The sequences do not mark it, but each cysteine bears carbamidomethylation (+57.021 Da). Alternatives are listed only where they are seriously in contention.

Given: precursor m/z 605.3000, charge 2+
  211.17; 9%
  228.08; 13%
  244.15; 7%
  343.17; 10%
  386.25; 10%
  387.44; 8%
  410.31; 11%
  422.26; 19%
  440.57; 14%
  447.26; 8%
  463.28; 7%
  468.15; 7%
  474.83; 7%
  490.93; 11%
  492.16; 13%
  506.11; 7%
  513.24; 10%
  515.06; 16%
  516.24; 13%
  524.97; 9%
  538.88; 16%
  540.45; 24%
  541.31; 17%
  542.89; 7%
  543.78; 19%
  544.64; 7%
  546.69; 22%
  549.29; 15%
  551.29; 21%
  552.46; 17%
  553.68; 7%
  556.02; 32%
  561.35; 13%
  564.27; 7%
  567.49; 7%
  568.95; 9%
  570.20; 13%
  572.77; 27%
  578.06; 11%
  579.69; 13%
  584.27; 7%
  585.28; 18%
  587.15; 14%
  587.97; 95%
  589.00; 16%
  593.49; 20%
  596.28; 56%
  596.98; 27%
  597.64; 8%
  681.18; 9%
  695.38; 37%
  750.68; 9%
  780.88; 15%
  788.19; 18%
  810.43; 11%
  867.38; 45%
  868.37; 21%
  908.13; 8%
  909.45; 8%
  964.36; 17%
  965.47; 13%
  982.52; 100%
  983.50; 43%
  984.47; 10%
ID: VQDGDSADKFK
How sure: 99%
Close rivals: nothing close
Modifications: none; Molecular formula: C51H80N14O20; Mass error: +15.0 ppm; Intensity explained: 42%; Backbone bonds with an ion: 6 of 10; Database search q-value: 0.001; Stretches of unproven order: S6-D8, K9-K11
Assignments: {"b2-NH3+": 211.17, "b2+": 228.08, "b3+": 343.17, "y3+": 422.26, "b5+": 515.06, "y10++": 556.02, "b6-H2O+": 584.27, "b6-NH3+": 585.28, "parent-H2O++": 596.28, "y6+": 695.38, "b8+": 788.19, "y7+": 810.43, "y8+": 867.38, "y8+ 13C": 868.37, "y9-H2O+": 964.36, "y9+": 982.52, "y9+ 13C": 983.50}

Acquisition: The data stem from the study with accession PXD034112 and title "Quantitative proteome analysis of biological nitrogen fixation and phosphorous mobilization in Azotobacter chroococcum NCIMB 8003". Cells washed in phosphate buffer, sonicated, proteins precipitated with 2D Clean-Up kit, resuspended in urea buffer; label-free LC-MS/MS on Orbitrap Fusion. Sample details: organism: Azotobacter chroococcum; strain: NCIMB 8003; material: cells. Digested with trypsin. Note that the data were acquired on Orbitrap Fusion with CID fragmentation. MS2 resolution: low (0.5 m/z tolerance).